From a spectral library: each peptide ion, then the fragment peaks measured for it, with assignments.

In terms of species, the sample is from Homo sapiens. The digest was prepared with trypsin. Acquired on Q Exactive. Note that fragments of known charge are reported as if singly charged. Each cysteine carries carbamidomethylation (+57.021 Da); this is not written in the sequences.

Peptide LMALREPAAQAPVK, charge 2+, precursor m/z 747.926
- [120.08, 68]
- [129.10, 203] y1-H2O
- [130.09, 99] y1-NH3
- [133.09, 22]
- [136.08, 28]
- [141.10, 34]
- [141.33, 17]
- [147.11, 245] y1
- [155.07, 26]
- [159.92, 30]
- [169.10, 37]
- [169.13, 120]
- [171.11, 36]
- [175.12, 23]
- [178.05, 34]
- [188.70, 18]
- [192.18, 19]
- [197.13, 90]
- [199.11, 19]
- [210.03, 17]
- [212.10, 41]
- [217.14, 37] a2
- [227.10, 32]
- [244.17, 23]
- [245.13, 71] b2
- [246.18, 19] y2
- [341.22, 109]
- [343.23, 289] y3
- [372.09, 17]
- [376.20, 19]
- [414.27, 90] y4
- [485.78, 28]
- [541.29, 25] b10++
- [562.63, 35]
- [882.47, 22] b8
- [953.52, 70] b9
- [1081.58, 81] b10
- [1124.63, 172] a11
- [1152.62, 260] b11
- [1348.71, 29]
- [1494.85, 999] parent
Confidence: 99%

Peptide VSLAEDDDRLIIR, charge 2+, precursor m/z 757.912
- [110.07, 24]
- [129.10, 19]
- [136.08, 25]
- [175.12, 98] y1
- [187.11, 19] b2
- [282.18, 22] b3-H2O
- [670.47, 50] y5
- [785.50, 73] y6
- [900.53, 67] y7
- [1015.56, 29] y8
- [1127.56, 22] y9-NH3
- [1198.61, 20] y10-NH3
- [1496.80, 40]
- [1514.82, 999] parent
Confidence: 99%

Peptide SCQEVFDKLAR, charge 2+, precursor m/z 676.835
- [96.40, 63]
- [96.81, 187]
- [101.07, 688] Q immonium
- [102.06, 139] E immonium
- [105.07, 999]
- [106.02, 65]
- [110.07, 537]
- [120.08, 105] F immonium
- [122.09, 70]
- [129.10, 330]
- [130.09, 153]
- [131.75, 80]
- [133.04, 311] C(cam) immonium
- [136.08, 262]
- [147.11, 171]
- [159.88, 113]
- [166.06, 117]
- [166.96, 67]
- [173.09, 124]
- [175.12, 380] y1
- [201.09, 138]
- [213.03, 166]
- [220.07, 182] a2
- [246.16, 175] y2
- [248.07, 628] b2
- [258.11, 179]
- [288.78, 84]
- [377.19, 75]
- [487.33, 368] y4
- [492.56, 86]
- [497.11, 104]
- [505.17, 122] b4
- [651.88, 83]
- [749.43, 560] y6
- [848.49, 440] y7
- [977.54, 469] y8
- [1105.60, 91] y9
- [1180.56, 88]
Confidence: 99%